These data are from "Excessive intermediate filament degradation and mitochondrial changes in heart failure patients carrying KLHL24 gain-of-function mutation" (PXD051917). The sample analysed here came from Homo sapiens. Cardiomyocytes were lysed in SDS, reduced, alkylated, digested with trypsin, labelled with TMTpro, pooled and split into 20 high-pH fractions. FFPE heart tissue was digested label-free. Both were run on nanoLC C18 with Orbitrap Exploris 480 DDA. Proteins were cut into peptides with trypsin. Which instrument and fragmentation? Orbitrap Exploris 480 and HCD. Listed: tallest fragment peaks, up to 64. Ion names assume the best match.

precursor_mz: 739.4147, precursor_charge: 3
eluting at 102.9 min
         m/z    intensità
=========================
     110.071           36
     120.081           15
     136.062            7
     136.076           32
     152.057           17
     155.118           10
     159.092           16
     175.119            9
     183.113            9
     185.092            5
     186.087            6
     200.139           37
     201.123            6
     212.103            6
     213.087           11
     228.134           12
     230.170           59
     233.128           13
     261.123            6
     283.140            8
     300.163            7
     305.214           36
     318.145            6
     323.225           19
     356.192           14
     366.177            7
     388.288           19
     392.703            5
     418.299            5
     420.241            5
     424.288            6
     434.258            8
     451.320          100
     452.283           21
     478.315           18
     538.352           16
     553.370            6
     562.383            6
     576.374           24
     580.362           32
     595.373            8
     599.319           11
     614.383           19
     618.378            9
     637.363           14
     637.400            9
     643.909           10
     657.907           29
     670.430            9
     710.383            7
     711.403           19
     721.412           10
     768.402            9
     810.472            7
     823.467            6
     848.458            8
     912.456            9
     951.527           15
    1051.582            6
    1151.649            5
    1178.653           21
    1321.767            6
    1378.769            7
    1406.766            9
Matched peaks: y_1 +K[+304.2071] (451.320); y_2 +E (580.362); y_3 +M (711.403); y_4 +V (810.472); b_2 +NI (228.134); b_3 +Q (356.192); b_10 (1178.653); b_12 +VE (1406.766); a_2 (200.139); a_12 (1378.769); tag ion (305.214)
Candidate peptides:
#1 NIQIVRPLEDVEVMEK[+304.2071] (secure)
Modified residues: a TMTpro tag on K16
Molecular formula: C91[13C]7H167N23[15N]2O30S
Monoisotopic mass: 2215.2207 Da
Mass error: +0.7 ppm
Share of listed intensity explained: 31%
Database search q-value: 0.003
From protein: Isoform 7 of Obscurin (OBSCN, Q5VST9-7)
Location: 2629-2644
Neutral mass: 2215.222 Da
Stretches of unproven order: N1-I2, I4-D10, V11-E12